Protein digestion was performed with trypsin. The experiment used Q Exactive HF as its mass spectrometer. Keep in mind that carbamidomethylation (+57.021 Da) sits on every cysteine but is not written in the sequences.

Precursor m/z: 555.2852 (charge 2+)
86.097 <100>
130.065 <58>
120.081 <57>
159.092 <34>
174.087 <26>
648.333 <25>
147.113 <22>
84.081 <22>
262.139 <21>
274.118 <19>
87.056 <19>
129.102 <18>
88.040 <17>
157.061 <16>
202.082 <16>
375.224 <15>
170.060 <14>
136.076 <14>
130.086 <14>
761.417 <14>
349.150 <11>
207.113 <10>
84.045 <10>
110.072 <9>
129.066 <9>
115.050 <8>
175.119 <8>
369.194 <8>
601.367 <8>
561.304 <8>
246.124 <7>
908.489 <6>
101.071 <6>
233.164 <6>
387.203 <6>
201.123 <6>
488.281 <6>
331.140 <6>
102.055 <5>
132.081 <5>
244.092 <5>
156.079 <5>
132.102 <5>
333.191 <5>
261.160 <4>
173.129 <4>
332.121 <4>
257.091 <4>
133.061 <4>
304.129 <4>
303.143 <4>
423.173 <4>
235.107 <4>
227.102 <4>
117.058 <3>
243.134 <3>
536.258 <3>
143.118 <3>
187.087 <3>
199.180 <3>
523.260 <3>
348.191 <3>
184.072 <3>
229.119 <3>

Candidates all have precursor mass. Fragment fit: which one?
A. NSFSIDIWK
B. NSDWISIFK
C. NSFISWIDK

Chosen: C (NSFISWIDK). Match counts for b and y ions: 7 for A, 3 for B and 9 for C.

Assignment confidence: secure, 99%
Fragment matches:
86.097,Imm-L/I
120.081,Imm-F
159.092,Imm-W
174.087,a2
648.333,y5
147.113,y1
84.081,Imm-K-NH3
262.139,y2
274.118,SW internal
87.056,a1
129.102,y1-H2O
88.040,Imm-D
202.082,b2
375.224,y3
130.086,y1-NH3
761.417,y6
349.150,b3
207.113,SF-CO internal
369.194,ISW-H2O internal
561.304,y4
246.124,SW-CO internal
908.489,y7
233.164,FI-CO internal
387.203,ISW internal
201.123,IS internal
331.140,b3-H2O
261.160,FI internal
173.129,IS-CO internal
332.121,b3-NH3
235.107,SF internal
348.191,SFI internal
184.072,b2-H2O
229.119,ID internal